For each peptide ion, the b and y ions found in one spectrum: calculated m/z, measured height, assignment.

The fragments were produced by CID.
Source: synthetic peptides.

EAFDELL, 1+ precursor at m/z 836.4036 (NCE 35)
* 245.1860=3 [y2]
* 348.1554=1 [b3]
* 374.2286=3 [y3]
* 463.1823=6 [b4]
* 489.2555=1 [y4]
* 592.2249=25 [b5]
* 636.3239=5 [y5]
* 705.3090=100 [b6]

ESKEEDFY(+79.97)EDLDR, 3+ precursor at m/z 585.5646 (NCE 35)
* 173.0921=1 [b3^2]
* 175.1190=5 [y1]
* 202.1186=3 [y3^2]
* 217.0819=4 [b2]
* 237.6134=1 [b4^2]
* 259.6321=4 [y4^2]
* 290.1459=29 [y2]
* 302.1347=3 [b5^2]
* 324.1534=9 [y5^2]
* 345.1768=3 [b3]
* 359.6481=3 [b6^2]
* 403.2299=38 [y3]
* 433.1823=2 [b7^2]
* 445.6682=31 [y6^2]
* 474.2195=6 [b4]
* 518.2569=100 [y4]
* 519.2024=79 [y7^2]
* 554.6971=14 [b8^2]
* 576.7159=58 [y8^2]
* 603.2620=2 [b5]
* 619.2184=4 [b9^2]
* 641.2372=4 [y9^2]
* 647.2995=87 [y5]
* 676.7319=6 [b10^2]
* 705.7585=4 [y10^2]
* 718.2890=6 [b6]
* 733.2740=3 [b11^2]
* 769.8060=15 [y11^2]
* 790.7874=2 [b12^2]
* 813.3220=4 [y12^2]
* 865.3574=2 [b7]
* 890.3292=36 [y6]
* 1037.3976=1 [y7]

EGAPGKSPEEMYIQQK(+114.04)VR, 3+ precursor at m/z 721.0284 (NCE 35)
* 258.1085=5 [b3]
* 258.6663=1 [y3^2]
* 270.6425=1 [b6^2]
* 274.1874=16 [y2]
* 314.1585=4 [b7^2]
* 322.6956=1 [y4^2]
* 355.1612=1 [b4]
* 386.7249=8 [y5^2]
* 412.1827=1 [b5]
* 427.2061=3 [b9^2]
* 443.2669=20 [y6^2]
* 491.7274=5 [b10^2]
* 516.3253=44 [y3]
* 524.7985=18 [y7^2]
* 540.2776=6 [b6]
* 557.2477=20 [b11^2]
* 590.3188=8 [y8^2]
* 627.3097=10 [b7]
* 638.7794=34 [b12^2]
* 644.3839=68 [y4]
* 654.8401=8 [y9^2]
* 695.3214=11 [b13^2]
* 759.3506=6 [b14^2]
* 767.8878=6 [y11^2]
* 772.4424=100 [y5]
* 811.4037=7 [y12^2]
* 823.3799=12 [b15^2]
* 853.4050=5 [b9]
* 875.4512=4 [y13^2]
* 885.5265=51 [y6]
* 903.9620=5 [y14^2]
* 944.4489=14 [b16^2]
* 952.4883=36 [y15^2]
* 982.4476=9 [b10]
* 988.0069=10 [y16^2]
* 993.9831=38 [b17^2]
* 1016.5176=2 [y17^2]
* 1048.5898=14 [y7]
* 1113.4882=13 [b11]
* 1179.6302=2 [y8]
* 1276.5514=13 [b12]
* 1389.6355=7 [b13]
* 1517.6941=1 [b14]

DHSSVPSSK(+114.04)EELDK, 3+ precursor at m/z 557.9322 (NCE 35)
* 253.0931=35 [b2]
* 262.1397=18 [y2]
* 312.1428=3 [b6^2]
* 340.1252=7 [b3]
* 355.6588=1 [b7^2]
* 375.2238=18 [y3]
* 399.1748=2 [b8^2]
* 427.1572=8 [b4]
* 438.2271=24 [y6^2]
* 481.7431=48 [y7^2]
* 504.2664=19 [y4]
* 520.2438=100 [b9^2]
* 525.2591=5 [y8^2]
* 526.2256=70 [b5]
* 573.7855=70 [y9^2]
* 623.2784=7 [b6]
* 633.3090=41 [y5]
* 649.2864=6 [b11^2]
* 666.8357=10 [y11^2]
* 705.8284=10 [b12^2]
* 710.3104=59 [b7]
* 763.3419=32 [b13^2]
* 778.8812=13 [y13^2]
* 797.3424=5 [b8]
* 875.4469=9 [y6]
* 962.4789=8 [y7]
* 1049.5110=6 [y8]
* 1146.5637=5 [y9]

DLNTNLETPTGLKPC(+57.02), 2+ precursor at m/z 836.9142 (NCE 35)
* 276.1013=55 [y2]
* 343.1612=3 [b3]
* 386.7047=2 [y7^2]
* 404.1962=57 [y3]
* 444.2089=5 [b4]
* 517.2803=4 [y4]
* 558.2518=5 [b5]
* 574.3018=16 [y5]
* 665.8372=2 [y12^2]
* 671.3359=21 [b6]
* 675.3494=3 [y6]
* 699.3672=5 [b13^2]
* 722.8586=12 [y13^2]
* 747.8936=5 [b14^2]
* 772.4022=100 [y7]
* 779.4007=8 [y14^2]
* 800.3785=25 [b7]
* 873.4499=66 [y8]
* 901.4261=27 [b8]
* 1002.4924=47 [y9]
* 1099.5266=9 [b10]
* 1115.5765=22 [y10]
* 1156.5481=5 [b11]
* 1229.6195=12 [y11]
* 1269.6321=62 [b12]
* 1330.6671=7 [y12]
* 1397.7271=76 [b13]

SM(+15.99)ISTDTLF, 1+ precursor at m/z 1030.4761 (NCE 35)
* 348.1588=2 [b3]
* 435.1908=1 [b4]
* 596.2926=2 [y5]
* 651.2654=9 [b6]
* 683.3246=3 [y6]
* 752.3131=15 [b7]
* 796.4087=4 [y7]
* 865.3972=100 [b8]

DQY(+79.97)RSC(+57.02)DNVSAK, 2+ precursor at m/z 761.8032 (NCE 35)
* 218.1499=2 [y2]
* 244.0928=2 [b2]
* 305.1819=22 [y3]
* 404.2504=7 [y4]
* 487.1225=2 [b3]
* 503.1602=2 [b7^2]
* 518.2933=65 [y5]
* 560.1817=8 [b8^2]
* 609.7159=7 [b9^2]
* 633.3203=5 [y6]
* 640.2605=6 [y10^2]
* 643.2236=8 [b4]
* 653.2319=3 [b10^2]
* 688.7505=3 [b11^2]
* 704.2898=100 [y11^2]
* 730.2556=7 [b5]
* 793.3509=6 [y7]
* 880.3829=10 [y8]
* 890.2863=10 [b6]
* 1005.3132=85 [b7]
* 1036.4840=2 [y9]
* 1119.3561=15 [b8]
* 1218.4246=38 [b9]
* 1279.5137=4 [y10]
* 1305.4565=6 [b10]
* 1376.4937=13 [b11]

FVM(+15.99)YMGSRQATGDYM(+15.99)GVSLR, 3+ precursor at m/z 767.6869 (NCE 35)
* 247.1441=7 [b2]
* 288.2030=4 [y2]
* 339.6838=6 [y6^2]
* 375.2350=31 [y3]
* 394.1795=18 [b3]
* 421.2155=7 [y7^2]
* 474.3035=7 [y4]
* 507.2397=10 [y9^2]
* 531.3250=31 [y5]
* 557.2429=32 [b4]
* 558.7519=25 [b9^2]
* 593.2820=25 [y11^2]
* 594.2704=47 [b10^2]
* 644.7943=46 [b11^2]
* 657.3113=13 [y12^2]
* 673.3050=19 [b12^2]
* 678.3604=35 [y6]
* 688.2833=28 [b5]
* 730.8185=28 [b13^2]
* 735.3619=66 [y13^2]
* 745.3048=49 [b6]
* 778.8779=16 [y14^2]
* 807.3887=94 [y15^2]
* 812.3502=22 [b14^2]
* 832.3368=10 [b7]
* 841.4236=22 [y7]
* 872.9089=35 [y16^2]
* 885.8679=28 [b15^2]
* 914.3786=10 [b16^2]
* 954.4406=82 [y17^2]
* 956.4506=29 [y8]
* 963.9128=47 [b17^2]
* 988.4379=21 [b8]
* 1007.4288=6 [b18^2]
* 1013.4720=53 [y9]
* 1027.9583=100 [y18^2]
* 1063.9708=10 [b19^2]
* 1077.4924=6 [y19^2]
* 1114.5198=38 [y10]
* 1116.4965=21 [b9]
* 1185.5569=9 [y11]
* 1187.5336=16 [b10]
* 1288.5813=9 [b11]
* 1460.6296=3 [b13]

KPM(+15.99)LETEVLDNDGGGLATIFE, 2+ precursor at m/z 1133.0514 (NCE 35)
* 373.1904=5 [b3]
* 408.2129=12 [y3]
* 486.2745=16 [b4]
* 509.2606=24 [y4]
* 580.2977=14 [y5]
* 615.3171=32 [b5]
* 643.8185=7 [b11^2]
* 693.3818=18 [y6]
* 701.3320=11 [b12^2]
* 716.3647=26 [b6]
* 729.8427=15 [b13^2]
* 750.4033=12 [y7]
* 758.3534=16 [b14^2]
* 786.8641=10 [b15^2]
* 807.4247=17 [y8]
* 843.4062=21 [b16^2]
* 845.4073=46 [b7]
* 864.4462=34 [y9]
* 929.4485=87 [b18^2]
* 944.4758=100 [b8]
* 979.4731=22 [y10]
* 985.9906=82 [b19^2]
* 1057.5598=83 [b9]
* 1059.5248=62 [b20^2]
* 1093.5160=49 [y11]
* 1172.5868=57 [b10]
* 1208.5430=21 [y12]
* 1286.6296=27 [b11]
* 1321.6271=45 [y13]
* 1401.6566=59 [b12]
* 1420.6954=11 [y14]
* 1458.6781=12 [b13]
* 1515.6996=26 [b14]
* 1549.7380=11 [y15]
* 1572.7211=9 [b15]
* 1650.7858=5 [y16]
* 1685.8051=41 [b16]
* 1756.8422=38 [b17]
* 1857.8899=20 [b18]
* 1970.9739=8 [b19]

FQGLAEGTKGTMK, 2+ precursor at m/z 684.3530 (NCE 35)
* 276.1343=29 [b2]
* 278.1533=4 [y2]
* 333.1557=23 [b3]
* 361.6969=2 [y7^2]
* 379.2010=2 [y3]
* 436.2224=23 [y4]
* 446.2398=6 [b4]
* 461.7368=5 [y9^2]
* 466.7455=4 [b9^2]
* 517.2769=6 [b5]
* 518.2788=6 [y10^2]
* 545.7800=3 [b11^2]
* 546.7896=66 [y11^2]
* 564.3174=10 [y5]
* 610.8188=22 [y12^2]
* 646.3195=10 [b6]
* 665.3651=9 [y6]
* 703.3409=1 [b7]
* 722.3865=50 [y7]
* 804.3887=4 [b8]
* 851.4291=50 [y8]
* 922.4662=90 [y9]
* 932.4836=6 [b9]
* 989.5051=2 [b10]
* 1035.5503=13 [y10]
* 1090.5527=13 [b11]
* 1092.5718=100 [y11]
* 1220.6304=4 [y12]
* 1221.5933=16 [b12]

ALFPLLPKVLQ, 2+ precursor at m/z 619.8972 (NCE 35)
* 185.1284=3 [b2]
* 332.1969=29 [b3]
* 429.2496=2 [b4]
* 454.3024=96 [y8^2]
* 487.3239=2 [y4]
* 490.3206=3 [b9^2]
* 527.8366=100 [y9^2]
* 542.3337=14 [b5]
* 546.8626=14 [b10^2]
* 584.3766=44 [y5]
* 655.4178=50 [b6]
* 697.4607=12 [y6]
* 752.4705=1 [b7]
* 810.5447=4 [y7]
* 880.5655=2 [b8]
* 907.5975=99 [y8]
* 979.6339=7 [b9]
* 1054.6659=4 [y9]
* 1092.7180=19 [b10]

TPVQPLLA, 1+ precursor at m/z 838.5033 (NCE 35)
* 298.1761=4 [b3]
* 413.2758=41 [y4]
* 426.2347=61 [b4]
* 523.2875=15 [b5]
* 541.3344=13 [y5]
* 636.3715=35 [b6]
* 737.4556=3 [y7]
* 749.4556=100 [b7]